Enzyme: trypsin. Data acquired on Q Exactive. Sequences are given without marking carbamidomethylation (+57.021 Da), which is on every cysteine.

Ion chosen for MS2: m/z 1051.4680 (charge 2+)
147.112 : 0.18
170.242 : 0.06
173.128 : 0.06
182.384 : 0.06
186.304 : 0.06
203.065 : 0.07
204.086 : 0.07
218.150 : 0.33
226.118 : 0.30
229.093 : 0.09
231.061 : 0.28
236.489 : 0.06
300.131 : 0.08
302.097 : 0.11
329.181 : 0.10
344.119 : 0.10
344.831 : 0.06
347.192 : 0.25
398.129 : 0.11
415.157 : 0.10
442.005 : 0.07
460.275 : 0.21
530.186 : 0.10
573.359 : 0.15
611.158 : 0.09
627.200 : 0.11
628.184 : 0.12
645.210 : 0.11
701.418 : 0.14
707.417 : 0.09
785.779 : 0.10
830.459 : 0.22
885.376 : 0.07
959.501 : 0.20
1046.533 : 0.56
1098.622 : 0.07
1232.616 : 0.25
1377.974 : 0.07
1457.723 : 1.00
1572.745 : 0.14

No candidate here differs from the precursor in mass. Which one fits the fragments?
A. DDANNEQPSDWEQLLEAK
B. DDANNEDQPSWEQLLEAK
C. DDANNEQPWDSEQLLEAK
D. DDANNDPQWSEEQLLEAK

D, sequence DDANNDPQWSEEQLLEAK.

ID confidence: firm
Peak annotations: y1 (147.112) | y2 (218.150) | y3 (347.192) | y4 (460.275) | y5 (573.359) | y6 (701.418) | y7 (830.459) | y8 (959.501) | y9 (1046.533) | y10 (1232.616) | y12 (1457.723) | y13 (1572.745) | b2 (231.061) | b3 (302.097) | b5 (530.186) | b6 (645.210) | y3-H2O (329.181) | b4-H2O (398.129) | b6-H2O (627.200) | b6-NH3 (628.184) | a2 (203.065) | internal PQ (226.118) | internal NN (229.093) | internal ANN (300.131) | internal NND (344.119) | internal DANN (415.157)